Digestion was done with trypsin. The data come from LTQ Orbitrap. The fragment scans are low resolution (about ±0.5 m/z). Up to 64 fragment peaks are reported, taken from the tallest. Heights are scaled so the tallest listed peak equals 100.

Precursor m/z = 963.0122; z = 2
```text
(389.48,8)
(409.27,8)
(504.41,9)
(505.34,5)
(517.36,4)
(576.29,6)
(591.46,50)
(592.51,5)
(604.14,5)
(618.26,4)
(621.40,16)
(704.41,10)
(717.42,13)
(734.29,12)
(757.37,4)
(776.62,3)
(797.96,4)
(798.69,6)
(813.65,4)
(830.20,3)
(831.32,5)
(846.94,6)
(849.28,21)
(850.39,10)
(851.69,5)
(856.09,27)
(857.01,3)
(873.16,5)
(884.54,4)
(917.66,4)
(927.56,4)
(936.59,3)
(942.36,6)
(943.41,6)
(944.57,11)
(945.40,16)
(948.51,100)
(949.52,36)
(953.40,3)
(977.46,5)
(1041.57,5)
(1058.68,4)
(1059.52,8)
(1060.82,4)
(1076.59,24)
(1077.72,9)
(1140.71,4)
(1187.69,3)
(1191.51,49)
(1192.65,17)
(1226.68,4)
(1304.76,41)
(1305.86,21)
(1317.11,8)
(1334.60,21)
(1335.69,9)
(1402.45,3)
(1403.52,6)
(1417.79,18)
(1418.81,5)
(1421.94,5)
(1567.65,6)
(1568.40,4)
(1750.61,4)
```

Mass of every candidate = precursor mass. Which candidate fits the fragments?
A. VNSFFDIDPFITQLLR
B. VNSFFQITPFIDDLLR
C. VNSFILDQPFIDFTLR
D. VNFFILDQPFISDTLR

Candidate D.

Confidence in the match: very high
Annotated peaks:
y3 389.48
y4 504.41
y5 591.46
y6 704.41
y7 851.69
y8 948.51
y9 1076.59
y10 1191.51
y11 1304.76
y12 1417.79
b5 621.40
b6 734.29
b7 849.28
b8 977.46
b11 1334.60
b12 1421.94
y9-H2O 1058.68
y9-NH3 1059.52
b5-NH3 604.14
b6-NH3 717.42
b7-H2O 831.32
y5 isotope 592.51
b7 isotope 850.39
y8 isotope 949.52
y9 isotope 1077.72
y10 isotope 1192.65
y11 isotope 1305.86
b11 isotope 1335.69
y12 isotope 1418.81